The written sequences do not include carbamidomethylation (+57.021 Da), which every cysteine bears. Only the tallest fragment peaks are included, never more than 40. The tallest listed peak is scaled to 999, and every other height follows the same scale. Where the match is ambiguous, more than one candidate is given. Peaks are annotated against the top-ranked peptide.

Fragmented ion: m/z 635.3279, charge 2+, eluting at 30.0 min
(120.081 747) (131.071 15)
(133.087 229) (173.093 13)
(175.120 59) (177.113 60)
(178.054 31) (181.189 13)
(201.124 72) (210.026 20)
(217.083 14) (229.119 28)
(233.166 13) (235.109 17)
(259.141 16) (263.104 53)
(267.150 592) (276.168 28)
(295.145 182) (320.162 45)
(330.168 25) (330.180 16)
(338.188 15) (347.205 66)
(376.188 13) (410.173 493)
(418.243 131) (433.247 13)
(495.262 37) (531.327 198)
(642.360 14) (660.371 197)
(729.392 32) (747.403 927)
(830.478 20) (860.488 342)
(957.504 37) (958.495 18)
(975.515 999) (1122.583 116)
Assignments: 175.120: y1+ | 276.168: y2+ | 347.205: y3+ | 418.243: y4+ | 531.327: y5+ | 660.371: y6+ | 747.403: y7+ | 860.488: y8+ | 975.515: y9+ | 1122.583: y10+ | 295.145: b2+ | 410.173: b3+ | 259.141: y2-NH3+ | 330.180: y3-NH3+ | 642.360: y6-H2O+ | 729.392: y7-H2O+ | 957.504: y9-H2O+ | 958.495: y9-NH3+ | 267.150: a2+ | 173.093: internal AT | 201.124: internal IS | 217.083: internal SE | 229.119: internal DI | 235.109: internal FD-CO | 263.104: internal FD | 330.168: internal ISE | 376.188: internal FDI | 120.081: Imm-F
Ranked matches:
1. FFDISELAATR 99%
Molecular formula: C58H88N14O18 | Monoisotopic mass: 1268.6401 Da | Mass error: +0.9 ppm | Intensity explained: 91% | Backbone bonds with an ion: 10 of 10 | From protein: Malto-oligosyltrehalose synthase (treY, Q1Q1C4) | Position in protein: 305-315 | Neutral mass: 1268.641 Da

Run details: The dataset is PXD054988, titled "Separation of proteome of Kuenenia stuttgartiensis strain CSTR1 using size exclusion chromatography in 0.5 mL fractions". This one is from Candidatus Kuenenia stuttgartensis. Recorded for this sample: run type: fraction series; strain: CSTR1; material: cell extract; extract: size exclusion fraction F4 (0.5 mL); fraction: F4. Cleavage enzyme: trypsin. Measured on Orbitrap Fusion (HCD).